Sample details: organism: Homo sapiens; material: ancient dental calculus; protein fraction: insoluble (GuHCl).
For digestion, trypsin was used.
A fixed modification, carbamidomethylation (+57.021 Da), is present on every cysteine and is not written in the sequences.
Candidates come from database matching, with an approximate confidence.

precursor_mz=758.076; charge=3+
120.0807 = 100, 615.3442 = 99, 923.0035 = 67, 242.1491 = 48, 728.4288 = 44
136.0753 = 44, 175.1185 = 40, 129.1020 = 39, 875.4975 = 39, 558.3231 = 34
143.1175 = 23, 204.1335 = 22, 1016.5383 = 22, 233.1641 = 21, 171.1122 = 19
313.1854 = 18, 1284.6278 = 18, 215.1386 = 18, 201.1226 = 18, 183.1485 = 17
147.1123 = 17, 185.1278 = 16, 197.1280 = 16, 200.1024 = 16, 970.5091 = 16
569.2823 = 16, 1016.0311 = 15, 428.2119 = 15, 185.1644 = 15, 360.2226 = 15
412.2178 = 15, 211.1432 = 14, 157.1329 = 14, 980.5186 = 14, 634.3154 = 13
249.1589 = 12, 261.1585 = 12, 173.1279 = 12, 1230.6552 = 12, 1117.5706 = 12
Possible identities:
1. AGIADPNRPTGSFLFLGPTGVGK (prob. 0.99)
Calculated mass: 2271.2012 Da
Intensity explained: 73%
Backbone bonds with an ion: 12 of 22
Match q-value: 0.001
Measured neutral mass: 2271.206 Da
Residues the ladder does not order: A1-I3, P6-S12, P18-T19, G20-V21
Marked peaks: 147.1123 = y1, 204.1335 = y2, 360.2226 = y4, 558.3231 = y6, 615.3442 = y7, 728.4288 = y8, 875.4975 = y9, 923.0035 = y18^2+, 980.5186 = y19^2+, 1016.0311 = y20^2+, 242.1491 = b3, 313.1854 = b4, 428.2119 = b5, 569.2823 = b12^2+, 1284.6278 = b13, 129.1020 = y1-H2O, 143.1175 = int(GI-CO), 157.1329 = int(IA-CO), 171.1122 = int(GI), 185.1278 = int(IA), 233.1641 = int(FL-CO), 261.1585 = int(FL), 412.2178 = int(PTGVG), 120.0807 = imm. F, 1016.5383 = y20^2+ isotope